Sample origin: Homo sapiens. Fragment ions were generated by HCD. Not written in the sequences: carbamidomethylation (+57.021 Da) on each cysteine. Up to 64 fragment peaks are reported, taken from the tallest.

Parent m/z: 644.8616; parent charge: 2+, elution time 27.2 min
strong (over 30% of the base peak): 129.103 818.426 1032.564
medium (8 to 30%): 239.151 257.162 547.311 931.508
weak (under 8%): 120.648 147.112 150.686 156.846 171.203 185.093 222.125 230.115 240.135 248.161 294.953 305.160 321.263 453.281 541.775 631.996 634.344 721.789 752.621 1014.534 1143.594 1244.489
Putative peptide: KQTLPSSPTTTK (prob. 99%)
Mods: none; Precursor mass error: +4.0 ppm; Bonds covered: 7 of 11; Protein match: RNA-binding protein Nova-1 (NOVA1, P51513); Species: Homo sapiens; Observed mass: 1287.709 Da
Explained peaks: y1+ 147.112, y2+ 248.161, y5+ 547.311, y6+ 634.344, y8+ 818.426, y9+ 931.508, y10+ 1032.564, b2+ 257.162, y1-H2O+ 129.103, y10-H2O+ 1014.534, y11-NH3+ 1143.594, b2-H2O+ 239.151, b2-NH3+ 240.135, b4-H2O+ 453.281, int(PS) 185.093, int(QT) 230.115